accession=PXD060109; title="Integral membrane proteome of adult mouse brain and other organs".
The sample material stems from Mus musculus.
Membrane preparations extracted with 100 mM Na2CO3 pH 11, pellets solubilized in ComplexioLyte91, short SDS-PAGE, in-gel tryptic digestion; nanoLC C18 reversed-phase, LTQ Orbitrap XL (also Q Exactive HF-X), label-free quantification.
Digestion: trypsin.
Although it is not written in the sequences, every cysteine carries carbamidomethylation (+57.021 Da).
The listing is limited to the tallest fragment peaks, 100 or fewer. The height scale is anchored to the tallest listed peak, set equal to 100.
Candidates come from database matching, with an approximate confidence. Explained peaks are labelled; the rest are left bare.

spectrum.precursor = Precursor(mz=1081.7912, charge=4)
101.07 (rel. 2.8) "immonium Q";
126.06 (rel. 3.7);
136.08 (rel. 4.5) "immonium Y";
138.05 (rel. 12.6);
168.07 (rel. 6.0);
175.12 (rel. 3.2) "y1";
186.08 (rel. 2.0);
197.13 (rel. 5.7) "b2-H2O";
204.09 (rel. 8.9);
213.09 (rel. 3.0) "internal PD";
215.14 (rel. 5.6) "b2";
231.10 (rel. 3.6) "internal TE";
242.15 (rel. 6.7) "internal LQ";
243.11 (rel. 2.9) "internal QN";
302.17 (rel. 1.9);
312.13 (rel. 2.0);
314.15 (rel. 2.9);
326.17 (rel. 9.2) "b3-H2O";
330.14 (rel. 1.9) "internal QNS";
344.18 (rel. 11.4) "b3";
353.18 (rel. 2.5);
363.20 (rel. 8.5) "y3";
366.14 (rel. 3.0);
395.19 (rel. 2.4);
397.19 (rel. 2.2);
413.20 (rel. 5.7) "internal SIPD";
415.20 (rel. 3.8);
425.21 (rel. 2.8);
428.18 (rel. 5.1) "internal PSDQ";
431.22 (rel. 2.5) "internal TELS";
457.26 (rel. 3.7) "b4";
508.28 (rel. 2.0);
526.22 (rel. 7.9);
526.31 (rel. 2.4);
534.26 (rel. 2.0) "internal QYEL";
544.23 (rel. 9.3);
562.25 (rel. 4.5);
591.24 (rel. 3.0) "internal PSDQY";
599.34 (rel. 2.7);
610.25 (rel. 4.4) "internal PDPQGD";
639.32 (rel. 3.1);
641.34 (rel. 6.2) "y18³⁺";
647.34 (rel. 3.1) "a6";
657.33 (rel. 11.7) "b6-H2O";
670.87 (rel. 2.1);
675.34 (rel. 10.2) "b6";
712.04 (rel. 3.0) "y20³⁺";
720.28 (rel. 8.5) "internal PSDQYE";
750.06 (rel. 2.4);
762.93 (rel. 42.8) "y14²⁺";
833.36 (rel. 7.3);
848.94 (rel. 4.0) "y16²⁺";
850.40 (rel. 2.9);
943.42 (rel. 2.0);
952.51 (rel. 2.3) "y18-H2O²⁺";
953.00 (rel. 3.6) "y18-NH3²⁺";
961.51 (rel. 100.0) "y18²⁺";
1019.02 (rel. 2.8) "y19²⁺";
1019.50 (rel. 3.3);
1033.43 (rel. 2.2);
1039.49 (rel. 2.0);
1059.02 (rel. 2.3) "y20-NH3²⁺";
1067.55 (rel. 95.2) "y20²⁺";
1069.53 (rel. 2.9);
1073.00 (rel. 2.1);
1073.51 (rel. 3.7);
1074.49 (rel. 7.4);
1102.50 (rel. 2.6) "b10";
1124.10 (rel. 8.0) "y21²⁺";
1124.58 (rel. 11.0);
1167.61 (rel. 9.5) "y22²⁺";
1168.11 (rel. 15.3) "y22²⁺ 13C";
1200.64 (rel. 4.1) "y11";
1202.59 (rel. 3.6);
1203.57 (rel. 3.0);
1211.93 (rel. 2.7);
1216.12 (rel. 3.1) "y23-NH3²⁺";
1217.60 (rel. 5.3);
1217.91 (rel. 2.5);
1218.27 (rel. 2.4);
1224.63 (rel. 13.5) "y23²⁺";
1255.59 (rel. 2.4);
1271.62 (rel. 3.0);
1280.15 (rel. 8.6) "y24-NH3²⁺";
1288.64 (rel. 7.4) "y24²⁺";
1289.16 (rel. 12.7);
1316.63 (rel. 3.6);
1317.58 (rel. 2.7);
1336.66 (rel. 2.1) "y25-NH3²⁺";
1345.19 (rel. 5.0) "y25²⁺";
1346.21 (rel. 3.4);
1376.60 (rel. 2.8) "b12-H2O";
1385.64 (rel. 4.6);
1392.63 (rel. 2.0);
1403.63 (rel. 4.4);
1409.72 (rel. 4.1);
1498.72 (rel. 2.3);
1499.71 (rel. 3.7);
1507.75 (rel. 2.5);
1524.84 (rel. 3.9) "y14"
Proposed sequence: ITELSMPSDQYELQLQNSIPDPQGDPARPVAILTQDTSR
Confidence: 90%
Modified residues: none | Formula: C185H299N51O66S | Measured neutral mass: 4323.136 Da | Order not shown by the fragments: I1-T2, S5-M6, P7-Q10, Y11-Q14, P22-Q23, G24-D25, P26-R28, P29-D36, T37-S38